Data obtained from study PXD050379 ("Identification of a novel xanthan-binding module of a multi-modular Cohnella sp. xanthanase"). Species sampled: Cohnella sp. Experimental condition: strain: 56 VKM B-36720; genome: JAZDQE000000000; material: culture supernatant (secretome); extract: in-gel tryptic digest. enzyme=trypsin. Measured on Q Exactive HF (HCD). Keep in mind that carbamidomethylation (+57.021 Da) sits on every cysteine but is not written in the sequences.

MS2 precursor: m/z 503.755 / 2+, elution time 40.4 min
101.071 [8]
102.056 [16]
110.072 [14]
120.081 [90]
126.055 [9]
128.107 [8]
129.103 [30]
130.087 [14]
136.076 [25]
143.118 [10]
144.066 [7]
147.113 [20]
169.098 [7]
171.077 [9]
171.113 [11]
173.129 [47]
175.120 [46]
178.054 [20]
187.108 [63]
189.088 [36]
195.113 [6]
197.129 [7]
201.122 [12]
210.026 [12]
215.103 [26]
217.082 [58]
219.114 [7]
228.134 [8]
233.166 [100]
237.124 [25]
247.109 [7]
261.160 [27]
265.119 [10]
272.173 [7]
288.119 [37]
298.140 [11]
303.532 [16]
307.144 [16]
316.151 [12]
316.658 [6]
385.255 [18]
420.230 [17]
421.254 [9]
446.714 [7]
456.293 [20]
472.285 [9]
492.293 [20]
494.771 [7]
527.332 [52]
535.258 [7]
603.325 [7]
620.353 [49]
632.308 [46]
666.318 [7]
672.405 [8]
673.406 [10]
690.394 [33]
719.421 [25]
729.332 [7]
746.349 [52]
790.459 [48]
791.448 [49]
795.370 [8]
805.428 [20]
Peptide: FINPDLCK
P(correct): 0.99
Chemical formula: C45H71N11O13S | Intensity explained: 30% | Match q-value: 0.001 | Protein match: Methylthioribose kinase (mtnK, A0ABT6TDK9) | Protein positions: 164-171 | Order not fixed by the main ion series: F1-I2
Ions assigned:
m/z 147.113: y1
m/z 307.144: y2
m/z 420.230: y3
m/z 535.258: y4
m/z 632.308: y5
m/z 316.658: y5(2+)
m/z 746.349: y6
m/z 261.160: b2
m/z 129.103: y1-H2O
m/z 130.087: y1-NH3
m/z 729.332: y6-NH3
m/z 233.166: a2
m/z 120.081: imm F